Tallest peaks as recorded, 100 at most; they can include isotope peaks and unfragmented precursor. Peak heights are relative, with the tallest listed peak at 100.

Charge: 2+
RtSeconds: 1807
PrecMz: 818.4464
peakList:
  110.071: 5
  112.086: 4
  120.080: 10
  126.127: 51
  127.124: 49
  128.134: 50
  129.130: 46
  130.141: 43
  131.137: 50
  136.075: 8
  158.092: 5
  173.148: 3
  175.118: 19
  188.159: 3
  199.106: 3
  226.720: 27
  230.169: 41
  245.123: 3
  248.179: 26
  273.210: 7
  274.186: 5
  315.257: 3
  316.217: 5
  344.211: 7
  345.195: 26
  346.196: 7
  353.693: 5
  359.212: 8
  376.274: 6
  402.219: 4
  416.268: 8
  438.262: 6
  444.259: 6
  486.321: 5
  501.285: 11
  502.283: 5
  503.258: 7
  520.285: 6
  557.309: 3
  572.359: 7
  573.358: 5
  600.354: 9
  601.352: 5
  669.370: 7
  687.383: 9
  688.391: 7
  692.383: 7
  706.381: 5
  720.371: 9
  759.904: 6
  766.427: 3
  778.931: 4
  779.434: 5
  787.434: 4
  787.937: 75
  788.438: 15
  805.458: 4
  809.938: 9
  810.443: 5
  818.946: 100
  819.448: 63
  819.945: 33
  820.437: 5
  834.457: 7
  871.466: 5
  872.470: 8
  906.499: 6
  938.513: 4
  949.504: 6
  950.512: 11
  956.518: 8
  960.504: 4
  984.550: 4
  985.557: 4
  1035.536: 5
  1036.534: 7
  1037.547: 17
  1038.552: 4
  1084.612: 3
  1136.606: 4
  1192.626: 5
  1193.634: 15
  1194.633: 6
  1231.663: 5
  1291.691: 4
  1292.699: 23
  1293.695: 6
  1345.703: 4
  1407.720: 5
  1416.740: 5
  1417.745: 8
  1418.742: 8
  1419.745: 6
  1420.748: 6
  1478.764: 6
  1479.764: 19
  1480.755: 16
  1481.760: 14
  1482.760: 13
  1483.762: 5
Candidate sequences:
* (+229.16)-DVGVSPSIVGSFSR [firm]
Modified residues: a TMT 6/10/11-plex tag on the N-terminus
Calculated mass: 1634.8831 Da
Error: -2.9 ppm
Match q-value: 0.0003
Annotation:
- 175.118: y1
- 949.504: y9
- 1036.534: y10
- 1192.626: y12
- 1291.691: y13
- 345.195: b1
- 444.259: b2
- 501.285: b3
- 600.354: b4
- 687.383: b5
- 871.466: b7
- 984.550: b8
- 158.092: y1-NH3
- 245.123: y2-NH3
- 669.370: b5-H2O
- 766.427: b6-H2O
- 416.268: a2
- 572.359: a4
- 809.938: p-NH3²⁺
- 112.086: R-NH3 immonium
- 120.080: F immonium
- 230.169: whole tag
- 126.127: tag reporter
- 127.124: tag reporter
- 128.134: tag reporter
- 129.130: tag reporter
- 130.141: tag reporter
- 131.137: tag reporter
- 346.196: b1 iso1
- 502.283: b3 iso1
- 573.358: a4 iso1
- 601.352: b4 iso1
- 688.391: b5 iso1
- 810.443: p-NH3²⁺ iso1
- 985.557: b8 iso1

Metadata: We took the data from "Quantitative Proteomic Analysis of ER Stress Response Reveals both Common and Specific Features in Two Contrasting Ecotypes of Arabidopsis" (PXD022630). organism=Arabidopsis thaliana. Recorded for this sample: material: whole seedlings. Proteolysis was carried out with trypsin. MS2 spectra: HCD, acquired on Q Exactive.